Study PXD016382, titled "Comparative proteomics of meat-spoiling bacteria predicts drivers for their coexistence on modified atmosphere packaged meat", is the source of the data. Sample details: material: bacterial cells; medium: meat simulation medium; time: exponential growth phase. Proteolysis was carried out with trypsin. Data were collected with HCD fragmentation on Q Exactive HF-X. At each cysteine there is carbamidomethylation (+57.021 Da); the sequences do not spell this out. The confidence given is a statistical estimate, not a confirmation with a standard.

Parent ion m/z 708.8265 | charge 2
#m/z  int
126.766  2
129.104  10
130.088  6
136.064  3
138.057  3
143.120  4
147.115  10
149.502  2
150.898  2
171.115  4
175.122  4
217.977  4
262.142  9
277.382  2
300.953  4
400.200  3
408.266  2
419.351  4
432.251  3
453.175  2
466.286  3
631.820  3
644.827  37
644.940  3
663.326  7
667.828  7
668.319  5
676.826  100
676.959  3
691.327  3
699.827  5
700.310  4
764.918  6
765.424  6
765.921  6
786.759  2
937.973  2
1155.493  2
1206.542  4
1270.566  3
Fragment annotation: y1 147.115, y2 262.142, y4 432.251, b3 400.200, b5 691.327, b9 1155.493, y1-H2O 129.104, y1-NH3 130.088, b10-CH4SO 1206.542, a5 663.326, precursor-CH4SO++ 676.826, precursor-H2O++ 699.827, precursor-NH3++ 700.310
Ranked matches:
1) RNEQYM(ox)M(ox)GLDK [0.90]
Mods: oxidation on M6 and oxidation on M7 | Chemical formula: C57H93N17O21S2 | Precursor error: +14.9 ppm | Cleavages seen: 5 of 10 | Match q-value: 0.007 | Observed mass: 1415.638 Da | Order not shown by the fragments: R1-E3, Q4-Y5, G8-L9